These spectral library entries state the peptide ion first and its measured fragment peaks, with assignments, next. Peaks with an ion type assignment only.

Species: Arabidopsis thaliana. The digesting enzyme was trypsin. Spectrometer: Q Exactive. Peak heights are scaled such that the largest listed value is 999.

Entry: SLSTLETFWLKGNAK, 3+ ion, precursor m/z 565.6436
1. mass 517.317, relInt 484, assignment y5
2. mass 532.805, relInt 845, assignment y9^2+
3. mass 597.315, relInt 554, assignment y10^2+
4. mass 630.401, relInt 709, assignment y6
5. mass 653.864, relInt 717, assignment b11^2+
6. mass 816.478, relInt 715, assignment y7
7. mass 963.538, relInt 863, assignment y8
8. mass 1064.593, relInt 999, assignment y9
Certainty: 99%